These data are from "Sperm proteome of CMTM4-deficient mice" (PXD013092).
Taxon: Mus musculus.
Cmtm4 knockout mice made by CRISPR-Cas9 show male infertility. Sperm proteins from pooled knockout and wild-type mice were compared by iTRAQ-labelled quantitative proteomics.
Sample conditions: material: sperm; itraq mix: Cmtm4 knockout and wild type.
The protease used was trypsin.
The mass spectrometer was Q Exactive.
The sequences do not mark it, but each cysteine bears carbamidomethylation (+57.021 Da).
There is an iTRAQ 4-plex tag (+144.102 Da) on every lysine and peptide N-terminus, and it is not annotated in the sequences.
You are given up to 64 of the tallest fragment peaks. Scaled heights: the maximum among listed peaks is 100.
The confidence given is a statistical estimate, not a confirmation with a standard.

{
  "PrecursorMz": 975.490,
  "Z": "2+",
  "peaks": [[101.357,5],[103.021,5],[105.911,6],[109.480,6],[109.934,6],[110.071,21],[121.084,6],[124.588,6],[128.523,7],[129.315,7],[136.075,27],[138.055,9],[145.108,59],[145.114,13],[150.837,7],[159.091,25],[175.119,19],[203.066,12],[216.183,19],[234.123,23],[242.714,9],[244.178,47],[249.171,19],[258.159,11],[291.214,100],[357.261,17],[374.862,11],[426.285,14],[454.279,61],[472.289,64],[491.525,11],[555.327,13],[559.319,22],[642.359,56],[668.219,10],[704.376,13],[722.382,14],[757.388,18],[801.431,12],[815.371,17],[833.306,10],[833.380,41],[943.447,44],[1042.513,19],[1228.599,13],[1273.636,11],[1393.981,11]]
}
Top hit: VLN(deam)SYWVGEDSTYK (0.99)
Modifications: deamidation on N3
Monoisotopic mass: 1948.9662 Da
Explained intensity: 66%
Cleavages seen: 12 of 13
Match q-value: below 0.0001
Protein: Large ribosomal subunit protein eL15 (Rpl15, Q9CZM2)
Observed mass: 1948.965 Da
Annotation: 136.075 -> immonium Y, 145.108 -> whole tag, 159.091 -> immonium W, 203.066 -> N(deam)S internal, 216.183 -> a(1), 244.178 -> b(1), 291.214 -> y(1), 357.261 -> b(2), 454.279 -> y(2), 472.289 -> b(3), 555.327 -> y(3), 559.319 -> b(4), 642.359 -> y(4), 704.376 -> b(5)-H2O, 722.382 -> b(5), 757.388 -> y(5), 943.447 -> y(7), 1042.513 -> y(8), 1228.599 -> y(9)